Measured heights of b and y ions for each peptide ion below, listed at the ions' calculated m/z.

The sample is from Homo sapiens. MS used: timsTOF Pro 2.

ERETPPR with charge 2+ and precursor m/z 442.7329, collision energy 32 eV
272.172 / 84% y2+
286.151 / 53% b2+
369.224 / 75% y3+
415.194 / 47% b3+
470.272 / 82% y4+
516.241 / 100% b4+
599.315 / 73% y5+

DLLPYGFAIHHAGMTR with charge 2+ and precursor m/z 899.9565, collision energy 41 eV
229.118 / 57% b2+
342.202 / 100% b3+
439.255 / 26% b4+
535.266 / 83% y5+
672.325 / 97% y6+
806.408 / 46% b7+
809.384 / 42% y7+
922.468 / 82% y8+
993.505 / 34% y9+
1140.573 / 68% y10+
1197.595 / 24% y11+
1457.711 / 44% y13+

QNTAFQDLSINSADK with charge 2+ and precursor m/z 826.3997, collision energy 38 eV
344.156 / 100% b3+
534.252 / 67% y5+
734.368 / 92% y7+
847.452 / 33% y8+
962.479 / 94% y9+
1005.464 / 83% b9+
1090.537 / 17% y10+
1237.606 / 56% y11+

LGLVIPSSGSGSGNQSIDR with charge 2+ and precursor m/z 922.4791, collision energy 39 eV
284.197 / 62% b3+
290.146 / 66% y2+
383.265 / 100% b4+
490.262 / 50% y4+
496.349 / 87% b5+
593.402 / 97% b6+
732.363 / 51% y6+
789.385 / 67% y7+
824.488 / 60% b9+
876.417 / 12% y8+
933.438 / 51% y9+
1077.492 / 47% y11+
1164.524 / 26% y12+
1226.638 / 47% b14+
1251.556 / 11% y13+
1348.609 / 83% y14+
1354.696 / 11% b15+
1461.693 / 46% y15+

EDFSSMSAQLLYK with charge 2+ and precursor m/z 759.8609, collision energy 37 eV
245.077 / 26% b2+
310.176 / 38% y2+
392.145 / 68% b3+
423.260 / 82% y3+
536.344 / 54% y4+
566.209 / 34% b5+
664.403 / 92% y5+
735.440 / 61% y6+
822.472 / 76% y7+
953.512 / 73% y8+
983.378 / 40% b9+
1040.544 / 100% y9+
1096.462 / 38% b10+
1127.577 / 80% y10+
1274.645 / 35% y11+

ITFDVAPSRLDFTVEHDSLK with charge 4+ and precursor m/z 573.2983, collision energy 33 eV
347.229 / 53% y3+
462.256 / 41% y4+
576.303 / 39% b5+
599.315 / 69% y5+
728.357 / 36% y6+
730.381 / 11% y12++
773.897 / 48% y13++
822.423 / 100% y14++
827.426 / 49% y7+
831.425 / 30% b8+
857.942 / 12% y15++
907.476 / 42% y16++
928.473 / 23% y8+
964.989 / 17% y17++
1072.537 / 25% b19++
1075.542 / 27% y9+
1190.569 / 10% y10+
1215.637 / 11% b11+

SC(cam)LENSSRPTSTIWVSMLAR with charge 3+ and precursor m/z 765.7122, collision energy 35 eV
361.154 / 19% b3+
490.197 / 23% b4+
490.281 / 33% y4+
538.800 / 45% y9++
577.313 / 58% y5+
610.272 / 51% b11++
660.796 / 51% b12++
676.381 / 19% y6+
717.338 / 32% b13++
802.932 / 40% y14++
810.378 / 40% b14++
846.448 / 60% y15++
862.460 / 100% y7+
903.470 / 44% y16++
934.405 / 43% b8+
967.991 / 54% y17++
975.544 / 19% y8+
1024.533 / 46% y18++
1025.490 / 76% b18++
1320.585 / 17% b12+
1361.725 / 5% y12+

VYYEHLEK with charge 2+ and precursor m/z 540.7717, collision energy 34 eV
389.239 / 100% y3+
526.298 / 74% y4+
655.341 / 74% y5+
818.404 / 80% y6+
981.468 / 53% y7+

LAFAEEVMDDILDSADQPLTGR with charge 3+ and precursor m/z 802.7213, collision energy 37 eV
532.277 / 51% b5+
543.325 / 100% y5+
661.319 / 61% b6+
760.388 / 71% b7+
786.410 / 83% y7+
857.448 / 14% y8+
944.480 / 29% y9+
1059.506 / 65% y10+
1121.482 / 39% b10+

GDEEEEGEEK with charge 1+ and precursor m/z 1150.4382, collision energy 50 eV
405.198 / 64% y3+
462.219 / 100% y4+
591.262 / 96% y5+
689.226 / 59% b6+
720.305 / 77% y6+
849.347 / 94% y7+
875.290 / 30% b8+
978.390 / 49% y8+
1004.333 / 11% b9+

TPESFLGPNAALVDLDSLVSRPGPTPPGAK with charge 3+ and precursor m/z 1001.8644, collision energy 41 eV
328.150 / 57% b3+
469.277 / 43% y5+
562.251 / 41% b5+
675.335 / 63% b6+
732.356 / 100% b7+
821.452 / 46% y9+
853.957 / 45% y17++
903.491 / 54% y18++
995.552 / 67% y20++
1014.489 / 35% b10+
1064.585 / 29% y11+
1136.618 / 68% y23++
1165.129 / 63% y24++
1198.610 / 30% b12+
1221.671 / 80% y25++
1276.737 / 19% y13+
1295.205 / 45% y26++

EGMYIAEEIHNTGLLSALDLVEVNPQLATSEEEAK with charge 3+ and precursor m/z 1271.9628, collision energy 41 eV
601.799 / 56% y11++
605.278 / 57% y5+
692.310 / 46% y6+
793.357 / 24% y7+
822.410 / 56% y15++
864.395 / 100% y8+
977.479 / 27% y9+
1072.042 / 10% y20++
1086.038 / 77% b20++
1135.572 / 28% b21++
1200.094 / 79% b22++
1202.590 / 31% y11+
1249.628 / 47% b23++
1306.649 / 49% b24++
1316.633 / 62% y12+
1415.701 / 27% y13+
1544.744 / 69% y14+

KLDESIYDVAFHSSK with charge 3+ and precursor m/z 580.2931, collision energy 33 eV
321.177 / 70% y3+
357.213 / 62% b3+
458.236 / 96% y4+
486.256 / 48% b4+
573.288 / 71% b5+
605.304 / 69% y5+
676.341 / 73% y6+
686.372 / 100% b6+
753.367 / 77% b13++
775.410 / 31% y7+
849.435 / 63% b7+
890.437 / 41% y8+
964.462 / 50% b8+
1053.500 / 21% y9+
1063.531 / 47% b9+
1166.584 / 9% y10+